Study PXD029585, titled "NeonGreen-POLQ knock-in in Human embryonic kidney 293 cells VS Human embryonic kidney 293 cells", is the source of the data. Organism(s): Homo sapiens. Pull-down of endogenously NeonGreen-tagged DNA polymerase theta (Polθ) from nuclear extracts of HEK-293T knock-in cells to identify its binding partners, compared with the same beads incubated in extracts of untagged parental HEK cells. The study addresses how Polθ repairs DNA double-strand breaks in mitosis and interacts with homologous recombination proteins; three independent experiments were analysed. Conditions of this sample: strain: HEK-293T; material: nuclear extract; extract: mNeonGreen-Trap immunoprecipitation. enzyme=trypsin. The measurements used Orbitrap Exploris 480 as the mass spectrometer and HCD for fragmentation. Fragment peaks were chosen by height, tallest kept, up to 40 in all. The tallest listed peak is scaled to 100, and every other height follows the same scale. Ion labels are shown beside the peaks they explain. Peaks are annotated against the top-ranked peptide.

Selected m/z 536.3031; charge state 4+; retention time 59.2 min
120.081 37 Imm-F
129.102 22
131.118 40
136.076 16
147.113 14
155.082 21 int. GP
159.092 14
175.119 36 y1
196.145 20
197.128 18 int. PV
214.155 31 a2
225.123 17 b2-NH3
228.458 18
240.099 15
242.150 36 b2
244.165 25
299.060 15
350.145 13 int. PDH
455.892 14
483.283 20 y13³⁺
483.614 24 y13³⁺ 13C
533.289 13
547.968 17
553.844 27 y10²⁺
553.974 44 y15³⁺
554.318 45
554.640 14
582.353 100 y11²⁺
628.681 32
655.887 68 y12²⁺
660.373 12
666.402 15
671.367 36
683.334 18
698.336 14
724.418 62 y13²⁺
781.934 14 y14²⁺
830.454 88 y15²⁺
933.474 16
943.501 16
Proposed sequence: IQQLPDHFGPGPVNVVLRR - 0.90
Mods: none
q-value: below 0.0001
From protein: Sex comb on midleg-like protein 2 (SCML2, Q9UQR0)
Taxon: Homo sapiens
Residues whose order the peaks leave open: I1-Q2, Q3-L4, P10-R18